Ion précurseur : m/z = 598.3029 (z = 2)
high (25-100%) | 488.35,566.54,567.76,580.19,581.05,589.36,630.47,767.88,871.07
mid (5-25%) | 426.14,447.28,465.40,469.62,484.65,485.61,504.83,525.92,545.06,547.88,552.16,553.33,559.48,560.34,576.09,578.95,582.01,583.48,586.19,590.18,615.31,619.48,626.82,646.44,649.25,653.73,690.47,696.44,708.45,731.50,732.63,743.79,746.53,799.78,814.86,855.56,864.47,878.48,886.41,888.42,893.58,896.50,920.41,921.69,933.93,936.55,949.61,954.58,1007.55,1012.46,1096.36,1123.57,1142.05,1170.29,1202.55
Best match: TSEFTAAFVGR(+10.01) [confident]
Error: +0.3 ppm | Matched intensity: 33% | Neutral mass: 1194.591 Da
Peak assignments: b(4)-H2O at 447.28, b(4) at 465.40, y(4) at 488.35, y(10)++ at 547.88, y(5) at 559.48, p-H2O++ at 589.36, y(6) at 630.47, b(7)-H2O at 690.47, b(7) at 708.45, y(7) at 731.50, y(7) isotope at 732.63, b(8) at 855.56, y(8) at 878.48, b(9)-H2O at 936.55, b(9) at 954.58, y(9) at 1007.55

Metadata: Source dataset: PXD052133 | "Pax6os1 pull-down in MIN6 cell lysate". The sample analysed here came from Mus musculus. Conditions of this sample: strain: MIN6; material: cell lysate; treatment: RNA pull-down; bait: Pax6os1 (heavy) mixed with Slc16a1 3' UTR control (light). Protease: trypsin. Data were collected with CID fragmentation on Orbitrap Fusion. Fragments were measured at unit resolution, so match them within 0.5 m/z.